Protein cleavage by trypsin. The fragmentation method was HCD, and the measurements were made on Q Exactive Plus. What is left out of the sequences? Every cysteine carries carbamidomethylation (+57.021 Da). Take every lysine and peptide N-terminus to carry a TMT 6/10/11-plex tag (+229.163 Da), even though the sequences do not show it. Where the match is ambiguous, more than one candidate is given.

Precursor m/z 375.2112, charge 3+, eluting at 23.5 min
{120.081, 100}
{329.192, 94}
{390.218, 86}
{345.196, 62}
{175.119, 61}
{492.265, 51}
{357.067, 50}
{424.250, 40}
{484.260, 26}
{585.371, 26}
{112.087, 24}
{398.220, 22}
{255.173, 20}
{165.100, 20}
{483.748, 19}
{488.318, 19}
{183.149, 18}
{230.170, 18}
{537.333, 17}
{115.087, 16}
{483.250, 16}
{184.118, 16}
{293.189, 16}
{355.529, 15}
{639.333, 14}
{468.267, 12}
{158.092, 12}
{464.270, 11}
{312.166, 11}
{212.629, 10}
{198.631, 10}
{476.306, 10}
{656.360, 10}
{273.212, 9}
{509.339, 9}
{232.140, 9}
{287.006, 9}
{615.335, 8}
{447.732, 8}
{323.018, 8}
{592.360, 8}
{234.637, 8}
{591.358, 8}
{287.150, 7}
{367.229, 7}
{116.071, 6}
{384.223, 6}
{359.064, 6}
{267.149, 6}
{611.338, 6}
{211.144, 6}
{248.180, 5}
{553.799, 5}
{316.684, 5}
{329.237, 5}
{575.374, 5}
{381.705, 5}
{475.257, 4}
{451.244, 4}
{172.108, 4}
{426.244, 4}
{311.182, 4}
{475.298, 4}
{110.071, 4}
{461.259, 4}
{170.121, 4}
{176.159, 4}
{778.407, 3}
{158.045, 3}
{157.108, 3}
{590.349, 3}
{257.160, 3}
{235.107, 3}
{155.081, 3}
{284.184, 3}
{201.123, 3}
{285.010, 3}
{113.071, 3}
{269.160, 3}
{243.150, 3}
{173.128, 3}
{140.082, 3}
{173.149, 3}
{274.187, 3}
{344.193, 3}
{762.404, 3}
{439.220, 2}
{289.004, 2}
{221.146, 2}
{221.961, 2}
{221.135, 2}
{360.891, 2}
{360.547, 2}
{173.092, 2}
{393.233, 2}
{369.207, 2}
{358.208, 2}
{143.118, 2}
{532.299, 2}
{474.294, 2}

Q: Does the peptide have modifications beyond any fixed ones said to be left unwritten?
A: No, none.

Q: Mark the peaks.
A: 120.081 imm. F | 329.192 y3 | 390.218 y6^2 | 345.196 b1 | 175.119 y1 | 492.265 b2 | 112.087 imm. R-NH3 | 398.220 b4^2 | 165.100 y3^2 | 230.170 tag ion | 639.333 b3 | 468.267 y4-NH3 | 158.092 y1-NH3 | 464.270 a2 | 312.166 y3-NH3 | 232.140 y2 | 615.335 y5-NH3 | 234.637 y4-NH3^2 | 611.338 a3 | 316.684 y5^2 | 381.705 y6-NH3^2 | 475.257 b6^2 | 451.244 internal-FFR | 311.182 y3-H2O | 778.407 b4-NH3 | 157.108 y1-H2O | 155.081 internal-PG | 243.150 y4^2 | 762.404 y6-NH3 | 369.207 parent-H2O^3

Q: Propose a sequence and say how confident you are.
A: DFFRPGR
Certainty: firm, 99%

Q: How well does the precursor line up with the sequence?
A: m/z (calc) = 375.2118; error = -1.7 ppm.

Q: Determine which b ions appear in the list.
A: b1, b2, b3, b4 and b6.

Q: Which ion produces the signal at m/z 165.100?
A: m/z 165.100 = y3^2; the last 3 residues (PGR), charge 2+.